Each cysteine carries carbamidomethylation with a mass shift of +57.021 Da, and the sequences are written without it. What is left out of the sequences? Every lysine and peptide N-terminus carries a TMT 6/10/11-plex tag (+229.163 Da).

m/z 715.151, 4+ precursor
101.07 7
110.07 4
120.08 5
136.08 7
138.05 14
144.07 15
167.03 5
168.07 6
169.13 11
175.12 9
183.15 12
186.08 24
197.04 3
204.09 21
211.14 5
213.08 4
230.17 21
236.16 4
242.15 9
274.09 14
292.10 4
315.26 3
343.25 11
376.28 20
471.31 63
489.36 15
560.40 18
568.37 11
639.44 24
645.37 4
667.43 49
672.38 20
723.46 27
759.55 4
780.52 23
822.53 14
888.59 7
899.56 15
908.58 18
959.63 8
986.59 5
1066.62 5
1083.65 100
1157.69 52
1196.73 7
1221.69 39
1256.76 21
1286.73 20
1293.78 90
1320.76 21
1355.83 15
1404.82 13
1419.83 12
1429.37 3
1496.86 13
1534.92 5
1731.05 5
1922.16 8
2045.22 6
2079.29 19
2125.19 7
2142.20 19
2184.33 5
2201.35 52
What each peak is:
175.12 → y1+
899.56 → y7+
986.59 → y8+
1083.65 → y9+
1196.73 → y10+
1293.78 → y11+
1534.92 → y13+
1731.05 → y15+
343.25 → b1+
471.31 → b2+
568.37 → b3+
667.43 → b4+
780.52 → b5+
908.58 → b6+
1066.62 → y9-NH3+
1404.82 → y12-NH3+
315.26 → a1+
639.44 → a4+
138.05 → HexNAc fragment
144.07 → HexNAc fragment
168.07 → HexNAc-2H2O
186.08 → HexNAc-H2O
204.09 → HexNAc
274.09 → NeuAc-H2O
292.10 → NeuAc
2201.35 → Y0+
183.15 → int. PL-CO
211.14 → int. PL
242.15 → int. LQ
101.07 → Q immonium
230.17 → intact tag
Top candidate: LQPVLQPLPS(O-HexNAc1Hex1NeuAc1)PGVGGKR (high, 90%)
PTMs: O-linked sugar of composition HexNAc1Hex1NeuAc1 on S10 | Formula: C120[13C]8H215N27[15N]2O43 | Theoretical neutral mass: 2856.5738 Da | Matched intensity: 60% | Cleavages seen: 11 of 16 | Source protein: Collagen alpha-3(VI) chain (COL6A3, P12111) | Taxon: Homo sapiens | Neutral mass: 2856.575 Da

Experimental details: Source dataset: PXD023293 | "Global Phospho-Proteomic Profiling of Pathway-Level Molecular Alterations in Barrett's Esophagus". Organism of origin: Homo sapiens. Recorded for this sample: material: esophageal biopsy; multiplexed: Barrett's esophagus, paired adjacent normal and non-Barrett's control biopsies. The proteins were cleaved with trypsin. Acquired on Q Exactive HF-X. These are deconvoluted peaks, so an ion of higher charge, the precursor included, can appear at its 1+ m/z.